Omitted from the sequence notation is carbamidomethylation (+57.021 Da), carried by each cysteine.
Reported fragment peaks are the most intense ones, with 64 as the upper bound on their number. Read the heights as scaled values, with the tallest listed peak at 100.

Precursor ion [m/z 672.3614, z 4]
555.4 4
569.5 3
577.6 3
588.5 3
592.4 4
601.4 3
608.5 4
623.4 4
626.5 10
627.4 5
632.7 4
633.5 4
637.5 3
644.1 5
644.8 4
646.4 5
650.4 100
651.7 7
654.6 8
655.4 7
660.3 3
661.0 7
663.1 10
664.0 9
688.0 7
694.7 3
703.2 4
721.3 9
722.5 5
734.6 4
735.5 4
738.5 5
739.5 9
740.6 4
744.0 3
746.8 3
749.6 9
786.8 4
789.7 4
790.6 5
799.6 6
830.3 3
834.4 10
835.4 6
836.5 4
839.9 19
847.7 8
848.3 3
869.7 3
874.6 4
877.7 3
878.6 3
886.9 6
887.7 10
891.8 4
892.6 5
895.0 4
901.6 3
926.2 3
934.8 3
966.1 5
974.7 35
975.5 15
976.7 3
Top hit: AVASLLAIPDADKSPQMNEFLSQIK [90%]
Theoretical neutral mass: 2685.4048 Da
Precursor mass error: +4.4 ppm
Matched intensity: 38%
Precursor neutral mass: 2685.416 Da
Fragment matches:
y17 2+ 974.7
y17 3+ 650.4
b7 626.5
b8 739.5
b8-H2O 721.3
b7 isotope 627.4
b8-H2O isotope 722.5
b8 isotope 740.6

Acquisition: The material is from Magallana gigas. Protease: trypsin. MS2 resolution: low (0.5 m/z tolerance).